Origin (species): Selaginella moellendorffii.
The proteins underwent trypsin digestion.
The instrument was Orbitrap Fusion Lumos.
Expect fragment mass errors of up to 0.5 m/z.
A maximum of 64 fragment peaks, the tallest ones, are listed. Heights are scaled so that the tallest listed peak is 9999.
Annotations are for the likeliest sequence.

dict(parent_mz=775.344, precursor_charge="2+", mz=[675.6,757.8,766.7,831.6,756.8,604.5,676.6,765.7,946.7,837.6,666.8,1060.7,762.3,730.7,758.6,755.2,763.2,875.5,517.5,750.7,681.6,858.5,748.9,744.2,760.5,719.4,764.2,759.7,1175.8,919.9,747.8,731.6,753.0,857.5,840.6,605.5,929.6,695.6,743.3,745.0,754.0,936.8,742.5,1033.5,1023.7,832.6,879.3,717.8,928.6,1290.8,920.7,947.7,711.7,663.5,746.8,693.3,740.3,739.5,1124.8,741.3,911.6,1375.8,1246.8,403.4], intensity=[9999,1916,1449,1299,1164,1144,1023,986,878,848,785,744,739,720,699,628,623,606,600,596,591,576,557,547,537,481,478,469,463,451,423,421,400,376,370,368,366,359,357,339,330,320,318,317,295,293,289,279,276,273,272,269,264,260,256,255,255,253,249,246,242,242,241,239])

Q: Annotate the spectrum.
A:
y3	403.4
y4	517.5
y5 or b6	604.5
y6	675.6
y6 M+1	676.6
b7	719.4
p-18^2+	766.7
y8	831.6
y8 M+1	832.6
b9-18	857.5
b9-17	858.5
b9	875.5
y9	946.7
y9 M+1	947.7
b11	1033.5
y10	1060.7
y11	1175.8
b13	1246.8
y12	1290.8
b14	1375.8

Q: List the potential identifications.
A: TSADDNDGVASNVER (99%)

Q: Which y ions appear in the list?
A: y3, y4, y6, y8, y9, y10, y11 and y12.